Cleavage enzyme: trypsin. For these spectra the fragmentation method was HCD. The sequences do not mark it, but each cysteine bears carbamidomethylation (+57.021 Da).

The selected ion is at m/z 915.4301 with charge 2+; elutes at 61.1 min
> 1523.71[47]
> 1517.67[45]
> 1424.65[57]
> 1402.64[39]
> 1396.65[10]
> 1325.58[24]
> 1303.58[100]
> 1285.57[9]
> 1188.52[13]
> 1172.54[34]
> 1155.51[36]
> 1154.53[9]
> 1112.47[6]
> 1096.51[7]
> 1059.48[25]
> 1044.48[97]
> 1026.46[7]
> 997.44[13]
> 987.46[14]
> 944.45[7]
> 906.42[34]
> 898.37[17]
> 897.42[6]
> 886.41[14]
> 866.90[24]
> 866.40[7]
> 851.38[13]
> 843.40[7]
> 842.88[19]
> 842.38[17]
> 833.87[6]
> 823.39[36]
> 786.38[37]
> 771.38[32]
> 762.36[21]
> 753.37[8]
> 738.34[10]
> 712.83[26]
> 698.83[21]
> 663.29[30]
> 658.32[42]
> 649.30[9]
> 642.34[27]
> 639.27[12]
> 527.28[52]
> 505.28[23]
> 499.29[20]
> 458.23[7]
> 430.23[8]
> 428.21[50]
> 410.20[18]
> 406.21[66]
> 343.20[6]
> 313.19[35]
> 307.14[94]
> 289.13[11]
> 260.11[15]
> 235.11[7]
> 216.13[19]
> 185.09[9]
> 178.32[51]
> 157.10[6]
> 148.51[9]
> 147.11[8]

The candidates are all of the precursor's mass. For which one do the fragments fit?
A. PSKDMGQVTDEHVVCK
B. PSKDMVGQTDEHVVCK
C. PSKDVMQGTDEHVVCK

Answer: C
Per candidate, the matched b and y ions number 26 for A, 28 for B and 32 for C.

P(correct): 0.99
Fragment matches: 147.11 [y(1)], 307.14 [y(2)], 406.21 [y(3)], 505.28 [y(4)], 642.34 [y(5)], 771.38 [y(6)], 886.41 [y(7)], 987.46 [y(8)], 1044.48 [y(9)], 1172.54 [y(10)], 1303.58 [y(11)], 1402.64 [y(12)], 1517.67 [y(13)], 823.39 [y(14)++], 866.90 [y(15)++], 185.09 [b(2)], 313.19 [b(3)], 428.21 [b(4)], 527.28 [b(5)], 658.32 [b(6)], 786.38 [b(7)], 843.40 [b(8)], 944.45 [b(9)], 1059.48 [b(10)], 1188.52 [b(11)], 1325.58 [b(12)], 663.29 [b(12)++], 1424.65 [b(13)], 712.83 [b(13)++], 1523.71 [b(14)], 762.36 [b(14)++], 842.38 [b(15)++], 289.13 [y(2)-H2O], 753.37 [y(6)-H2O], 1026.46 [y(9)-H2O], 1154.53 [y(10)-H2O], 1155.51 [y(10)-NH3], 1285.57 [y(11)-H2O], 410.20 [b(4)-H2O], 833.87 [b(15)-NH3++], 157.10 [a(2)], 499.29 [a(5)], 1396.65 [a(13)], 906.42 [prec-H2O++], 216.13 [internal SK], 260.11 [internal MQ], 343.20 [internal KDV], 430.23 [internal SKDV], 842.88 [b(15)++ M+1]